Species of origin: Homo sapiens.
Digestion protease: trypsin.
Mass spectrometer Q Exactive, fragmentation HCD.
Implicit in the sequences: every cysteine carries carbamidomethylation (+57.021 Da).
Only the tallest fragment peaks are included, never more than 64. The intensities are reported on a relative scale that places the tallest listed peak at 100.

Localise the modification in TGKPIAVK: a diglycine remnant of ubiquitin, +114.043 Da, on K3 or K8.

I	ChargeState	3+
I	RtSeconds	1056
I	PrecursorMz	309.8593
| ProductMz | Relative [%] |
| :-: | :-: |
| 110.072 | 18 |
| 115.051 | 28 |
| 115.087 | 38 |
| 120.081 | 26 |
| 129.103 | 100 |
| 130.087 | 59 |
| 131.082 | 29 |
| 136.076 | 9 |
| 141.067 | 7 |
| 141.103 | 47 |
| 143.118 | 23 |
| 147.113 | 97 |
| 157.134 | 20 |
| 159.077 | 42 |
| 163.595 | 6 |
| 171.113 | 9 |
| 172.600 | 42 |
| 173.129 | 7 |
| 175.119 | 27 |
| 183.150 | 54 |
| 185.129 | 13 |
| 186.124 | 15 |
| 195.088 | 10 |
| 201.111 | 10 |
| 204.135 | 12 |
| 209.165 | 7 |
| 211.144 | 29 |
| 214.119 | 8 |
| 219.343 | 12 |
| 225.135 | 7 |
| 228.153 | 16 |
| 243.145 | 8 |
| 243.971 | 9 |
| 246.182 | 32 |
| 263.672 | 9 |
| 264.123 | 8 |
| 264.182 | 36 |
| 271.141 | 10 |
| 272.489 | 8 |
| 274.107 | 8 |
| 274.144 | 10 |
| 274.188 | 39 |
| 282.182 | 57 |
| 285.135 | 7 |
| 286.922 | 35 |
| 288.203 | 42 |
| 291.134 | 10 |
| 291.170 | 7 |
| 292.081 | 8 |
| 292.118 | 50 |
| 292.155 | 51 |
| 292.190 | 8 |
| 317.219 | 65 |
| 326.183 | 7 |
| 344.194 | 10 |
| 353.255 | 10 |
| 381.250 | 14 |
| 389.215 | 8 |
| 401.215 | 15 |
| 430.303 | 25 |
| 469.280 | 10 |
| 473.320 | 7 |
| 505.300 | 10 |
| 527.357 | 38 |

When tested against y1+ at 147.113, y3+ at 317.219 and y5+ at 527.357, the placement at K3 holds and the placement at K8 does not. The site turns out to be K3: TGK[GG]PIAVK.

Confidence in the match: very strong
Annotated peaks: y1-H2O+ 129.103, y1-NH3+ 130.087, a2+ 131.082, b2-H2O+ 141.067, y1+ 147.113, b2+ 159.077, b3++ 201.111, y2+ 246.182, y5++ 264.182, int. PIA 282.182, y3+ 317.219, int. PIAV 381.250, b3+ 401.215, y4+ 430.303, y5+ 527.357